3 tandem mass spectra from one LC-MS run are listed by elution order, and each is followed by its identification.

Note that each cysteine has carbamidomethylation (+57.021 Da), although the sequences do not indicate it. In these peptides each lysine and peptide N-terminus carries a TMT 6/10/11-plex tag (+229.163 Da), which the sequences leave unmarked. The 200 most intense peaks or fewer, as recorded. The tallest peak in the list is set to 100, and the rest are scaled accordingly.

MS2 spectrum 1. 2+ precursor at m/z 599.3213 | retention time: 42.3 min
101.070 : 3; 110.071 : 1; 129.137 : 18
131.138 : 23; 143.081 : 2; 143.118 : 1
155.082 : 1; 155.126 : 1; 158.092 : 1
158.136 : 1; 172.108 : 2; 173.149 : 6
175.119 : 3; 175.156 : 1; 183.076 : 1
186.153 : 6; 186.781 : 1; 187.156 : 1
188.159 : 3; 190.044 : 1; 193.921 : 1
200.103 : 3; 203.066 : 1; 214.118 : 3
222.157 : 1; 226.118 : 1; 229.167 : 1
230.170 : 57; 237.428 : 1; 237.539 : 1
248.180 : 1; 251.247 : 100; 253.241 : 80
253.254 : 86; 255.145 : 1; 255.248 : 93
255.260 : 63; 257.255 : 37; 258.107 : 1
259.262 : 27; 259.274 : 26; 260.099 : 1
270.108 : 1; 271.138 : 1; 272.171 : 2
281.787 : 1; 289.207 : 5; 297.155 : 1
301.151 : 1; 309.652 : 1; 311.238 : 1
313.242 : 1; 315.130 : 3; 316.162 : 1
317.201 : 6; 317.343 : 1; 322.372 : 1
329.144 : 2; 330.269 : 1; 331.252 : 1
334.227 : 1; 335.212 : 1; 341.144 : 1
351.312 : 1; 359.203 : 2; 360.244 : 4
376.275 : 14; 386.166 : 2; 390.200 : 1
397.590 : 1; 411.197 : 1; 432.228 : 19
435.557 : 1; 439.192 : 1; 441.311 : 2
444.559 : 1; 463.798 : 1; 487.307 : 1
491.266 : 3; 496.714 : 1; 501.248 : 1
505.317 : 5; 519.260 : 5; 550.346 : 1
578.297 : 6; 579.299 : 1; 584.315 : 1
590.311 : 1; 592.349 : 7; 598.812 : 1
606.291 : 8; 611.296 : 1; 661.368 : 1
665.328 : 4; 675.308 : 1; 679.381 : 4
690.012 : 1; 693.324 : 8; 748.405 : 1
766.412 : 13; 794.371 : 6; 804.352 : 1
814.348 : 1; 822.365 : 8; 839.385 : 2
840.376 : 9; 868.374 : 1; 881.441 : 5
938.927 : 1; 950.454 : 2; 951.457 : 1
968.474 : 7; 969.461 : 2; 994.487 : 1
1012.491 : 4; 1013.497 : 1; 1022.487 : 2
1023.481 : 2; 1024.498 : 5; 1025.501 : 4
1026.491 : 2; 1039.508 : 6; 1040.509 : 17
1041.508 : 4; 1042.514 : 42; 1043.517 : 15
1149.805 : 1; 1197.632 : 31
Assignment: SDSSSEK
Match confidence: probable, 90%
Close rivals: none close
Fragment assignments: reporter ion = 129.137 | reporter ion = 131.138 | whole tag = 230.170 | a1 = 289.207 | b1 = 317.201 | y1 = 376.275 | b2 = 432.228 | y2-H2O = 487.307 | a3 = 491.266 | b3-H2O = 501.248 | y2 = 505.317 | b3 = 519.260 | a4 = 578.297 | a4 isotope = 579.299 | precursor-H2O 2+ = 590.311 | y3 = 592.349 | b4 = 606.291 | y4-H2O = 661.368 | a5 = 665.328 | b5-H2O = 675.308 | y4 = 679.381 | b5 = 693.324 | y5-H2O = 748.405 | y5 = 766.412 | a6 = 794.371 | b6-H2O = 804.352 | b6 = 822.365 | y6 = 881.441 | precursor = 1197.632

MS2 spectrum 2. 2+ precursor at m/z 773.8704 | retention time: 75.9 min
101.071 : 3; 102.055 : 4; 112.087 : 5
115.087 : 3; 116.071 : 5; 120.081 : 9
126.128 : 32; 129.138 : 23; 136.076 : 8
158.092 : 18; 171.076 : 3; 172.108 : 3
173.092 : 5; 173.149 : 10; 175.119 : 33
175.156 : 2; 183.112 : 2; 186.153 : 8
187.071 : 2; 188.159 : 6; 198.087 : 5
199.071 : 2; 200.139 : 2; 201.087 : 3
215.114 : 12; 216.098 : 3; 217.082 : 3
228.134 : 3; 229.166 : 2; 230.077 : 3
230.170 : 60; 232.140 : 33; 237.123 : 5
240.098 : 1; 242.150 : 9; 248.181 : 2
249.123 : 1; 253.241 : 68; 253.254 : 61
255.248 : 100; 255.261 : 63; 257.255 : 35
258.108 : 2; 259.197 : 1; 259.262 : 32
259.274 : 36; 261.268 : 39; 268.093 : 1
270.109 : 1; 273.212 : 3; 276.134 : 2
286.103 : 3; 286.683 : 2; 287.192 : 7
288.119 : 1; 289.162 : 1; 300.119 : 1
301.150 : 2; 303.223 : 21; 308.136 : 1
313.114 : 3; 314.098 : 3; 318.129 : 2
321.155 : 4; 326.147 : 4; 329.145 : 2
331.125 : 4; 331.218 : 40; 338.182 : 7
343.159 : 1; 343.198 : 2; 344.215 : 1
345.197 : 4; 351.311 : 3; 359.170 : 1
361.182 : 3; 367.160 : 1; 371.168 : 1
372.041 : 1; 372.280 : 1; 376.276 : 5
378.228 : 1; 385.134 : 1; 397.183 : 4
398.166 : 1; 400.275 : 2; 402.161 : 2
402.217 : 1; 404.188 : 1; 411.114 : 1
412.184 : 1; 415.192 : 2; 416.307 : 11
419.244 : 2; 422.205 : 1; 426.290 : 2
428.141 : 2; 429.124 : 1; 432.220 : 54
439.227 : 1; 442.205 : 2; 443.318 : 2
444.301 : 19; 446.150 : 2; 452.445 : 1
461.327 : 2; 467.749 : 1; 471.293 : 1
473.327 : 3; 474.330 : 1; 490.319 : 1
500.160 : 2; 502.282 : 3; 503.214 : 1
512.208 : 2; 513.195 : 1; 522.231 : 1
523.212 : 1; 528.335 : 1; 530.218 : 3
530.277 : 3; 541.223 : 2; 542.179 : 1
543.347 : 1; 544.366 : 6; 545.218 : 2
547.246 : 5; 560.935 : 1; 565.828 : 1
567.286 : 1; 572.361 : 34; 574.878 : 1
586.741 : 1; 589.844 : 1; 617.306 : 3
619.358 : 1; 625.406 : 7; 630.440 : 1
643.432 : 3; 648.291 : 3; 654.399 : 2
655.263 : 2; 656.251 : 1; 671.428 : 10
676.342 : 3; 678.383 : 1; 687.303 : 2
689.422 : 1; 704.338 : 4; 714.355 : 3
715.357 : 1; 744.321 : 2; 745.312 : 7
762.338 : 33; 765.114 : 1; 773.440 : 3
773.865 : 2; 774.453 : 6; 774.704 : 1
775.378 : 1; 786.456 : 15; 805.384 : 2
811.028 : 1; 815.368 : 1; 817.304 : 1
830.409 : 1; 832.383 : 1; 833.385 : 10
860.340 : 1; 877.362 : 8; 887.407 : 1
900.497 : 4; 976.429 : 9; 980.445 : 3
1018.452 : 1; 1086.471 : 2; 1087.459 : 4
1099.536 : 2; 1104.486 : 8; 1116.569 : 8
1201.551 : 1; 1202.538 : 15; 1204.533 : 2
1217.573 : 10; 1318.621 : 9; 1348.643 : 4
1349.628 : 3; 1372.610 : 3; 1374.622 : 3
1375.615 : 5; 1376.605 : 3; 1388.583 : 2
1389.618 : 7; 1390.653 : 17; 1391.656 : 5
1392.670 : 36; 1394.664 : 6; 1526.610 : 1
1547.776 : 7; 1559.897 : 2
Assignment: DGQSSEFQTYR
Match confidence: probable, 90%
Close rivals: none close
Fragment assignments: imm. Q = 101.071 | imm. E = 102.055 | imm. R-NH3 = 112.087 | imm. F = 120.081 | reporter ion = 126.128 | reporter ion = 129.138 | imm. Y = 136.076 | y1-NH3 = 158.092 | y1 = 175.119 | whole tag = 230.170 | y2-NH3 = 321.155 | y2 = 338.182 | b1 = 345.197 | b2 = 402.217 | y6 2+ = 422.205 | y3 = 439.227 | a3 = 502.282 | b3 = 530.277 | y4 = 567.286 | b4 = 617.306 | a5 = 676.342 | b5-NH3 = 687.303 | b5 = 704.338 | y5 = 714.355 | y5 isotope = 715.357 | precursor 2+ = 773.865 | a6 = 805.384 | b6-H2O = 815.368 | b6 = 833.385 | b7 = 980.445 | y10 = 1202.538 | b10 = 1372.610
Probable second peptide in the scan: TIQVDNTDAEGR (2+, m/z 774.40): y2 = 232.140 | y3 = 361.182 | y4 = 432.220 | b2 = 444.301 | y5 = 547.246 | b3 = 572.361 | y6 = 648.291 | b4 = 671.428 | y7 = 762.338 | b5 = 786.456 | y8 = 877.362 | b6 = 900.497 | y9 = 976.429 | y10 = 1104.486 | b8 = 1116.569 | y11 = 1217.573

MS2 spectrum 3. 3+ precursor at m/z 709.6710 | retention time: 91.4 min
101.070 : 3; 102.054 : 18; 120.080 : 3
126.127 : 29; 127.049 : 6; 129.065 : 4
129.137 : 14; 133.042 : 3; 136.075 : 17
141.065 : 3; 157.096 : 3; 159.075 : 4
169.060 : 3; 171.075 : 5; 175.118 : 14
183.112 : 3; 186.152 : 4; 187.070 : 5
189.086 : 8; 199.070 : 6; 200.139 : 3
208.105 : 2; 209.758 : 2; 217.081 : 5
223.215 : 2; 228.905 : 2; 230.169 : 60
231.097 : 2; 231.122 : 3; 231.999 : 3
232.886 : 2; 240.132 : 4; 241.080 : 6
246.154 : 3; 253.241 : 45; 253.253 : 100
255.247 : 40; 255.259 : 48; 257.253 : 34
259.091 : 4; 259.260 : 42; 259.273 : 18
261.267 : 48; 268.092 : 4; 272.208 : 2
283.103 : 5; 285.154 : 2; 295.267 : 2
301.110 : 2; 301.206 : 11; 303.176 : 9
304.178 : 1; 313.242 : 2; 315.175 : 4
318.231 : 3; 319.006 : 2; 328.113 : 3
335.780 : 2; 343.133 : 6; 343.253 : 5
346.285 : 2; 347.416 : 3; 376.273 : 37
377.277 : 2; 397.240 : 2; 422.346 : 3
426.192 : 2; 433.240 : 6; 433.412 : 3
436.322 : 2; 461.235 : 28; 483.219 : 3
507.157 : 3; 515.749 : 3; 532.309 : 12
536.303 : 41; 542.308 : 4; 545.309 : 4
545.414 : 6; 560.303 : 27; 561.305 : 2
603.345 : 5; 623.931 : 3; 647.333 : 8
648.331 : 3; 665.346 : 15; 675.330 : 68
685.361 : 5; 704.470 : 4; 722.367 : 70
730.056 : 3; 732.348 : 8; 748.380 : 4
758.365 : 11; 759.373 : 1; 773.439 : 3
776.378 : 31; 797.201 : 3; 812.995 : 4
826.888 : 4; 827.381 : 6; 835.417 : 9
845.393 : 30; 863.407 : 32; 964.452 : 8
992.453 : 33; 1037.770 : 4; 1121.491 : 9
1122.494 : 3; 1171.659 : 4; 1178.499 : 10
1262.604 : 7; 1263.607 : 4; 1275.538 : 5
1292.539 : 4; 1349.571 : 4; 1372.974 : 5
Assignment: ACVDTSEEGNLGECK
Match confidence: secure, 99%
Close rivals: none close
Fragment assignments: imm. E = 102.054 | reporter ion = 126.127 | reporter ion = 129.137 | imm. C(cam) = 133.042 | whole tag = 230.169 | internal EGN-H2O = 283.103 | internal GNL = 285.154 | internal EGN = 301.110 | b1 = 301.206 | y1 = 376.273 | y1 isotope = 377.277 | a2 = 433.240 | b2 = 461.235 | a3 = 532.309 | y2 = 536.303 | b3 = 560.303 | b3 isotope = 561.305 | y3-H2O = 647.333 | y3-H2O isotope = 648.331 | y3 = 665.346 | b4 = 675.330 | y4 = 722.367 | a5 = 748.380 | b5-H2O = 758.365 | b5-H2O isotope = 759.373 | b5 = 776.378 | a6 = 835.417 | b6-H2O = 845.393 | b6 = 863.407 | a7 = 964.452 | b7 = 992.453 | b8 = 1121.491 | b8 isotope = 1122.494 | b10-NH3 = 1275.538

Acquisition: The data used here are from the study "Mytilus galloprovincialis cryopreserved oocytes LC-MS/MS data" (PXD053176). The sample derives from Mytilus galloprovincialis. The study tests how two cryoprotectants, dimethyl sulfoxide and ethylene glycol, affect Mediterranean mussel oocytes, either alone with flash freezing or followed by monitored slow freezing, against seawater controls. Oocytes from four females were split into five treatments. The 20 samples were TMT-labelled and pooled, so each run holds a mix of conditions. Sample conditions: material: oocytes; multiplexed conditions: seawater control, DMSO 1.5 M, ethylene glycol 1.5 M, each cryoprotectant with flash freezing or monitored slow freezing; fraction: 1. The digesting enzyme was trypsin. Measurements were performed with LTQ Orbitrap Elite as the instrument.